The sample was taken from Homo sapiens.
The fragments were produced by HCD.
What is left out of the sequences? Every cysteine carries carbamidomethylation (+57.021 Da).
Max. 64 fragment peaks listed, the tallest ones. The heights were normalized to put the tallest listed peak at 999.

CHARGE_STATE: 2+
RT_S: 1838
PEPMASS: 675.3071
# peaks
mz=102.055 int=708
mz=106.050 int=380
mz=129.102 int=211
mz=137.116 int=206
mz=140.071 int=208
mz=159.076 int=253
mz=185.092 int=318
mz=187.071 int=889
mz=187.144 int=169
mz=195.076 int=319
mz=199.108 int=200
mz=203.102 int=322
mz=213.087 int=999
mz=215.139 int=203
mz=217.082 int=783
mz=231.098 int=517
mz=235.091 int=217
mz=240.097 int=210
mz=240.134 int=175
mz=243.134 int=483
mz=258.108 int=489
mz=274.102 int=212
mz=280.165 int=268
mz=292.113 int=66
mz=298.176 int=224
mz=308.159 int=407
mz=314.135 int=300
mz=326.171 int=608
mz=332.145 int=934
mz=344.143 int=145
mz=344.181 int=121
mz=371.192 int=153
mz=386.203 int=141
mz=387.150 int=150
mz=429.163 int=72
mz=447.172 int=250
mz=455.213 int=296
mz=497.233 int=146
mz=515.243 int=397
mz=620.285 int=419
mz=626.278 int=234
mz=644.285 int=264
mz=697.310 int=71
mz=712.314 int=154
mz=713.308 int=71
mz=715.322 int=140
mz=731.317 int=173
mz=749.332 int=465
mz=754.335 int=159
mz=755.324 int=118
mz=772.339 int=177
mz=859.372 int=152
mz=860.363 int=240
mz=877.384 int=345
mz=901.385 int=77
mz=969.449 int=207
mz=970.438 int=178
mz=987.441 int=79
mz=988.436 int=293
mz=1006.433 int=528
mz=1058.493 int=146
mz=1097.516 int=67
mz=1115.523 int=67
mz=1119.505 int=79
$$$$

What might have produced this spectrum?
ETIEQEKQ(+0.98)AGES
Match confidence: 99%

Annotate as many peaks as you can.
a1 102.055
y1 106.050
GE-CO internal 159.076
GE internal 187.071
TI-CO internal 187.144
a2 203.102
b2-H2O 213.087
TI internal 215.139
y2-H2O 217.082
b2 231.098
y2 235.091
EQ-H2O internal 240.097
IE internal 243.134
EQ internal 258.108
y3-H2O 274.102
y3 292.113
b3-H2O 326.171
b3 344.181
IEQ internal 371.192
QEK internal 386.203
EQE internal 387.150
b4-H2O 455.213
EQEK internal 515.243
y6 620.285
b6-H2O 712.314
b6-NH3 713.308
y7-H2O 731.317
y7 749.332
y8-H2O 859.372
y8-NH3 860.363
y8 877.384
b8-H2O 969.449
b8-NH3 970.438
y9-H2O 988.436
y9 1006.433
b9 1058.493
b10-H2O 1097.516
b10 1115.523
y10 1119.505

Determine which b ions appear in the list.
b2, b3, b9 and b10.